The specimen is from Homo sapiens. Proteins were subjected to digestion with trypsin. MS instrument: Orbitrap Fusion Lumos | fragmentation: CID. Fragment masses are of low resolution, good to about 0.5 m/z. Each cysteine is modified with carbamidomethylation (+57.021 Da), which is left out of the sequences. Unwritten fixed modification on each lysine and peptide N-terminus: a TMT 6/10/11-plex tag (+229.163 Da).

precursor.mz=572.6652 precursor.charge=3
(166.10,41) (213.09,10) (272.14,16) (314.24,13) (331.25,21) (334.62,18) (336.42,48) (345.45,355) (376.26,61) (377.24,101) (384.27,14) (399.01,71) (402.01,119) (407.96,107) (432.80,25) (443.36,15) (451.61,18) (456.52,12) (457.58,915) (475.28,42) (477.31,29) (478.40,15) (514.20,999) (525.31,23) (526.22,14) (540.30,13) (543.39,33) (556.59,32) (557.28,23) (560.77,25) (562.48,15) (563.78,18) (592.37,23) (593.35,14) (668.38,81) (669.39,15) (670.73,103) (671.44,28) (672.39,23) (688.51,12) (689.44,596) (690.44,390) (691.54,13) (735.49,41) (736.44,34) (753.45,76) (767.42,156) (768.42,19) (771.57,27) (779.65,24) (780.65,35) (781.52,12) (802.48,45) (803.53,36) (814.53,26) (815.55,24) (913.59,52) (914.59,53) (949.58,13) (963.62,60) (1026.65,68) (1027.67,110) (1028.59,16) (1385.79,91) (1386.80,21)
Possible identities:
1. FYQVPVPLPDRR, 90%
Calculated mass: 1714.9722 Da; Precursor mass error: +0.9 ppm; Intensity explained: 17%; Species: Homo sapiens
Assigned peaks:
m/z 331.25: y2
m/z 166.10: y2++
m/z 543.39: y4
m/z 753.45: y6
m/z 949.58: y8
m/z 475.28: y8++
m/z 670.73: y11++
m/z 540.30: b2
m/z 668.38: b3
m/z 767.42: b4
m/z 432.80: b5++
m/z 963.62: b6
m/z 1385.79: b10
m/z 771.57: b11++
m/z 735.49: y6-H2O
m/z 377.24: b1 or y6++
m/z 669.39: b3 13C
m/z 768.42: b4 13C
m/z 1386.80: b10 13C